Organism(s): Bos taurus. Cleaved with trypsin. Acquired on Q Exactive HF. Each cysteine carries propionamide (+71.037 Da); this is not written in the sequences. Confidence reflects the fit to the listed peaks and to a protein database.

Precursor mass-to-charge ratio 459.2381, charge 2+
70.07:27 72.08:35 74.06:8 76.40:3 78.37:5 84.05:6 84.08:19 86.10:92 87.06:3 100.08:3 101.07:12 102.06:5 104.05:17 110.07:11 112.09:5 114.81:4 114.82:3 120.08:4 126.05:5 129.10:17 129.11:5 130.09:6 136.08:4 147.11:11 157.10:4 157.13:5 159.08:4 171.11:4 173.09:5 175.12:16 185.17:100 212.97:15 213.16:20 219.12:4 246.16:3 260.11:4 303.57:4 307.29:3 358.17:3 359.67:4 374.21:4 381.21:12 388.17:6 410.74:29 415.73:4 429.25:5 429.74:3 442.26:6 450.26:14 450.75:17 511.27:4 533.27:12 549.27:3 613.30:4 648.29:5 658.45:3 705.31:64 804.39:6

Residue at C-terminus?
Arginine, i.e. R.

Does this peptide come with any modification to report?
No modification to report.

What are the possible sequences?
LVGDETQR
Confidence: 98%

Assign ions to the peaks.
185.17  a2
86.10  L/I immonium
705.31  y6
72.08  V immonium
213.16  b2
129.10  int. VG-CO
175.12  y1
101.07  Q immonium
533.27  y4
74.06  T immonium
804.39  y7
84.05  E-H2O immonium
102.06  E immonium
112.09  R-NH3 immonium
129.11  R immonium
648.29  y5
157.10  int. VG

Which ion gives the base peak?
m/z 185.17 = a2; the first 2 residues (LV), charge 1+, minus CO.

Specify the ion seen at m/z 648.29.
The ion y5 gives the peak at m/z 648.29; it corresponds to the last 5 residues (DETQR), charge 1+.